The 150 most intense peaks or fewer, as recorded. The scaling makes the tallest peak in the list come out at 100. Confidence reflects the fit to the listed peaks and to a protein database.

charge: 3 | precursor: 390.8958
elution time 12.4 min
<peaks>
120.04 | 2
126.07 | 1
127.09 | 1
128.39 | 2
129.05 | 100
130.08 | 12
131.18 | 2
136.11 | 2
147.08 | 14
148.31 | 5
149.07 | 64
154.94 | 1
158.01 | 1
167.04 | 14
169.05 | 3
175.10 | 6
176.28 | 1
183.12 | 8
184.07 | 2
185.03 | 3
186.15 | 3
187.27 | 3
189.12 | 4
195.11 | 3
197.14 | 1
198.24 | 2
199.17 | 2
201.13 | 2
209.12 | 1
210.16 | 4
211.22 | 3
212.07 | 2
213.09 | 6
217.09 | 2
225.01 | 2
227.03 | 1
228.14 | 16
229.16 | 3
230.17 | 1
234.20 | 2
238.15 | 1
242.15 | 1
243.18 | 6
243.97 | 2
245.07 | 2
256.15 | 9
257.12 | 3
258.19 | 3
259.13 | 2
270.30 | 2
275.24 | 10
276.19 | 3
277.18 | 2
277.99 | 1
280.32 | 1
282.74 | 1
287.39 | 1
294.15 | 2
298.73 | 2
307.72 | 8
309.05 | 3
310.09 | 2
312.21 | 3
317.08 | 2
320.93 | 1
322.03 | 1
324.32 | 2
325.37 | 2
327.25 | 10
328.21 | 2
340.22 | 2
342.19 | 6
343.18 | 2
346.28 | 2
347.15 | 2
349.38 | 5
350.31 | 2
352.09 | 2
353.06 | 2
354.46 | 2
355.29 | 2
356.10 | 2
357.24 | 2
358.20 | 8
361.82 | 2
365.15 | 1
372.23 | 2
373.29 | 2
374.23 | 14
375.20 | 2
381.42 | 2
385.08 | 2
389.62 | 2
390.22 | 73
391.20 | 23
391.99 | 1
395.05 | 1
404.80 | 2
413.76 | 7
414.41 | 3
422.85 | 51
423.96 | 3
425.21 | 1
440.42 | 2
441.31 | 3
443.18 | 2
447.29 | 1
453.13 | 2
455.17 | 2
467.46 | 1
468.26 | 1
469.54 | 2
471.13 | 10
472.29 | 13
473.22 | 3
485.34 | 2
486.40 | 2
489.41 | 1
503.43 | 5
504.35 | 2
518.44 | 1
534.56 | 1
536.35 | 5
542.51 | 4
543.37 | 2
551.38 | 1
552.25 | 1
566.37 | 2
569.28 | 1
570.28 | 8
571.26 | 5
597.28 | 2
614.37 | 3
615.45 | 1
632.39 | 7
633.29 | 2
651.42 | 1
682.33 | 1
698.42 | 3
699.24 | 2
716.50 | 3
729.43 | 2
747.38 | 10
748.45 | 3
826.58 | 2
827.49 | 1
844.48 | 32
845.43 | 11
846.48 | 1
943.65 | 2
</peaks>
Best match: VKVPDEEVKK
Match probability: 99%
Chemical formula: C52H91N13O17 | Calculated monoisotopic mass: 1169.6656 Da | From protein: peptidylprolyl isomerase (Ccel_3089, B8I055) | Precursor neutral mass: 1169.666 Da | Order not fixed by the main ion series: none
Peak labels: y1 = 147.08 | y2 = 275.24 | y3 = 374.23 | y5 = 632.39 | y6 = 747.38 | y7 = 844.48 | y7^2 = 422.85 | y8^2 = 472.29 | y9^2 = 536.35 | y9^3 = 358.20 | b2 = 228.14 | b3 = 327.25 | y1-18 = 129.05 | y5-18^2 = 307.72 | b2-18 = 210.16 | y3+i = 375.20 | y5+i = 633.29 | y6+i = 748.45 | y7+i = 845.43

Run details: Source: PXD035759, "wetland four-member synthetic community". Sample conditions: organism: Ruminiclostridium cellulolyticum + Desulfovibrio vulgaris + Methanospirillum hungatei + Methanosaeta concilii; strain: H10 + Hildenborough + JF-1 + GP6; material: cells (quad-culture cell pellet); medium: modified VM medium with 10 g/L cellulose. Protein digestion was performed with trypsin. The peptide ions were fragmented by HCD; the mass spectrometer was LTQ Orbitrap Elite. Fragment masses are of low resolution, good to about 0.5 m/z.